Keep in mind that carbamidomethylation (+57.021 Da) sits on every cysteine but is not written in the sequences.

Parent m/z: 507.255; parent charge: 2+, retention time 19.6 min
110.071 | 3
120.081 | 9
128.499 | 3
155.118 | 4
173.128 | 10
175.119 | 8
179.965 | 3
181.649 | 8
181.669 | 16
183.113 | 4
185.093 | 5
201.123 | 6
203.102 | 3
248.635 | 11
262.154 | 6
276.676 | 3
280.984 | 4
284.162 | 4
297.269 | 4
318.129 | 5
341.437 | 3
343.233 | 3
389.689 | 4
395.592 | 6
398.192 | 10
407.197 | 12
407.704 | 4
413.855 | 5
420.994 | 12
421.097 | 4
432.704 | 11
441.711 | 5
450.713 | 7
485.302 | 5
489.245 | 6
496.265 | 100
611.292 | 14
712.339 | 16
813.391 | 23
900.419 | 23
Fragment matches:
175.119: y1+
262.154: y2+
496.265: y4+
248.635: y4++
611.292: y5+
712.339: y6+
813.391: y7+
407.197: y7++
900.419: y8+
450.713: y8++
201.123: b2+
398.192: y7-H2O++
441.711: y8-H2O++
183.113: b2-H2O+
284.162: b3-H2O+
173.128: a2+
185.093: internal TT-H2O
203.102: internal TT
318.129: internal TTD
110.071: imm. H
Possible peptides:
  LSTTDPHSR, probability 0.99
PTMs: none
Explained intensity: 71%
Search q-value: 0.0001
Protein match: Lipoprotein LpqB (lpqB, P9WK37)
Protein's organism: Mycobacterium tuberculosis
Observed mass: 1012.495 Da
Stretches of unproven order: P6-H7

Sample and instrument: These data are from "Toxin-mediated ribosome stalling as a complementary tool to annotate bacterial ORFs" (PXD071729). Sample origin: Mycobacterium tuberculosis H37Rv. The proteins underwent trypsin digestion. The spectra were recorded on Orbitrap Eclipse.